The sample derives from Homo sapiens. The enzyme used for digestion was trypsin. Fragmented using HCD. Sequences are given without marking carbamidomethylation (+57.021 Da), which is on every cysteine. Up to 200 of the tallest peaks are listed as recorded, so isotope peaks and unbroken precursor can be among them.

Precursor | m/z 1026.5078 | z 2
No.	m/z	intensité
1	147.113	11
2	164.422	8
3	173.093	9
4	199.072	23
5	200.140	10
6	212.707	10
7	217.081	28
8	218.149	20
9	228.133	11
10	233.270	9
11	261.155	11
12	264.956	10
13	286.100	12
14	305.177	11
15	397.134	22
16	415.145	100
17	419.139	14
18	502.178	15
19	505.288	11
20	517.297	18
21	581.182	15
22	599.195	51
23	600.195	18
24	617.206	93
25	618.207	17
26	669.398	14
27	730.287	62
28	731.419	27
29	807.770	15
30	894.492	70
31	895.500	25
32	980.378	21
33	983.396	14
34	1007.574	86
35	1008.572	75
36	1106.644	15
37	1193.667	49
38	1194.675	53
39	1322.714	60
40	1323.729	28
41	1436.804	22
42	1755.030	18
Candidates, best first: {"[-17.0265]-QSSESDIESVIYTIEAVAK": "confident"}
Modified residues: cyclisation to pyroglutamate on the N-terminus; Elemental formula: C89H142N20O35; Calculated monoisotopic mass: 2050.9946 Da; Precursor mass error: +3.1 ppm; From protein: HMG box transcription factor BBX (BBX, Q8WY36); Organism: Homo sapiens; Neutral mass: 2051.001 Da
Identified fragments:
y1 147.113
b2 199.072
y2-H2O 200.140
internal-SE 217.081
y2 218.149
b3 286.100
b4-H2O 397.134
b4 415.145
internal-SESD 419.139
b5 502.178
y5 517.297
b6-H2O 599.195
b6-H2O M+1 600.195
b6 617.206
b6 M+1 618.207
b7 730.287
y7 731.419
y8 894.492
y8 M+1 895.500
y9 1007.574
y9 M+1 1008.572
y10 1106.644
y11 1193.667
y11 M+1 1194.675
y12 1322.714